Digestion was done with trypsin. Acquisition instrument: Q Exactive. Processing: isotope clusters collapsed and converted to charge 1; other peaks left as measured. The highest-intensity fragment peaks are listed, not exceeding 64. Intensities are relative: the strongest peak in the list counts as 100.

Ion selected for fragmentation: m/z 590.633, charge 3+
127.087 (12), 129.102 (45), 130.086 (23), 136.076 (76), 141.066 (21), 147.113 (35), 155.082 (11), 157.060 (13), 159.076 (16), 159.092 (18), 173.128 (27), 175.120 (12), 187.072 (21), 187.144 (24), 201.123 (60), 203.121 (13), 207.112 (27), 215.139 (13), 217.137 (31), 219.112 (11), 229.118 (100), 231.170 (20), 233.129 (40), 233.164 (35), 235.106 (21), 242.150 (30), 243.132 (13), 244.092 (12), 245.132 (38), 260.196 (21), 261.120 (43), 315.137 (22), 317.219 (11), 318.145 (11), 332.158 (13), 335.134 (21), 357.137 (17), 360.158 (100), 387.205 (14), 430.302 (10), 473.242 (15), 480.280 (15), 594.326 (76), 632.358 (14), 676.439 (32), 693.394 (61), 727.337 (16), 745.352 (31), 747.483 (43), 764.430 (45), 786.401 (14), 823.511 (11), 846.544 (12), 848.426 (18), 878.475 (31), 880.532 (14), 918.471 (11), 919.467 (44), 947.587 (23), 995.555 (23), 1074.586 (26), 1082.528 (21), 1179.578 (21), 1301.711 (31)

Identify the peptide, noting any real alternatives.
LFGPSDGAFNAVNGYIK
Match confidence: very high

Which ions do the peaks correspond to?
- y5, 594.326
- imm Y, 136.076
- y6, 693.394
- y1-H2O, 129.102
- y7, 764.430
- a2, 233.164
- y1, 147.113
- y8, 878.475
- b8, 745.352
- y1-NH3, 130.086
- y2, 260.196
- internal NGY, 335.134
- b8-H2O, 727.337
- y4, 480.280
- internal DGA, 244.092

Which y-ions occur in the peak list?
y1, y2, y4, y5, y6, y7 and y8.